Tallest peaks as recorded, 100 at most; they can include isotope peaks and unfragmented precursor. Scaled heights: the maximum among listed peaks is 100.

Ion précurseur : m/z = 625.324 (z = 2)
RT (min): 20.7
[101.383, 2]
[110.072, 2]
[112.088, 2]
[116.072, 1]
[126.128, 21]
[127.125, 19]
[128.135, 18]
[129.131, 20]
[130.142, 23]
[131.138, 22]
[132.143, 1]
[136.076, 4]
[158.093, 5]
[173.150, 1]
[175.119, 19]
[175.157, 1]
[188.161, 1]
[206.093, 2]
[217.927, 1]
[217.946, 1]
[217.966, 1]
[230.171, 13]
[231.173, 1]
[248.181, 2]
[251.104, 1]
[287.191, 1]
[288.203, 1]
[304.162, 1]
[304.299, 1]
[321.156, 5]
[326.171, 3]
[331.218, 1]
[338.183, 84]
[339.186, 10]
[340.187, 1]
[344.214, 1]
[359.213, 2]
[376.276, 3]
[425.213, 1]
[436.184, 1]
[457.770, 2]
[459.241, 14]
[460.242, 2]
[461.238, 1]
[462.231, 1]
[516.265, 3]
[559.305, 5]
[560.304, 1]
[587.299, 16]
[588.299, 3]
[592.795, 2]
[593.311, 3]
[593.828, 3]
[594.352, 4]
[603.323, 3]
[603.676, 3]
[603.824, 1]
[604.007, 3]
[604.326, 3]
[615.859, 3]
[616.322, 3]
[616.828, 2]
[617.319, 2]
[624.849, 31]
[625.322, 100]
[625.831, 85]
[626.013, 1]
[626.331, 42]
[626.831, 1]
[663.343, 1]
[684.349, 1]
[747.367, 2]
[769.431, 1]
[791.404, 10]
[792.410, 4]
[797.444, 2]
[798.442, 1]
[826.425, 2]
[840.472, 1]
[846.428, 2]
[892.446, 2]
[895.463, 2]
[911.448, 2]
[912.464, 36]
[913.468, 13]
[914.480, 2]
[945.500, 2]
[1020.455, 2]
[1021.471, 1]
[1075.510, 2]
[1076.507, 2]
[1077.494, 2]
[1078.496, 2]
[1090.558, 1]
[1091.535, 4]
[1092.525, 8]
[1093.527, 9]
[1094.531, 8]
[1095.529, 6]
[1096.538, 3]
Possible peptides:
1) [TMT6plex]-GGDGAPIDYR	confident
Monoisotopic mass: 1248.6302 Da
Bonds covered: 9 of 9
Neutral mass: 1248.633 Da
Marked peaks: p++ = 625.322, y2 = 338.183, b8 = 912.464, tag reporter = 130.142, tag reporter = 131.138, tag reporter = 126.128, tag reporter = 129.131, y1 = 175.119, tag reporter = 127.125, tag reporter = 128.135, b5 = 587.299, b3 = 459.241, whole tag = 230.171, b8 iso1 = 913.468, y7 = 791.404, y2 iso1 = 339.186, y1-NH3 = 158.093, y2-NH3 = 321.156, a5 = 559.305, imm Y = 136.076, y7 iso1 = 792.410, b5 iso1 = 588.299, b4 = 516.265, internal PID = 326.171, p-H2O++ = 616.322, b7 = 797.444, p-H2O++ iso1 = 616.828, b3 iso1 = 460.242, imm R-NH3 = 112.088, b1 = 287.191, y5 = 663.343, b6 = 684.349, a5 iso1 = 560.304, b2 = 344.214, whole tag iso1 = 231.173, tag reporter iso1 = 132.143, y3-NH3 = 436.184, y2 iso2 = 340.187, b7 iso1 = 798.442

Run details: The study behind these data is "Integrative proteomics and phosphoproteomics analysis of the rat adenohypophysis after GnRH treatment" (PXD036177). Taxon: Rattus norvegicus. Digestion was done with trypsin. Instrument and fragmentation method: Q Exactive HF, HCD.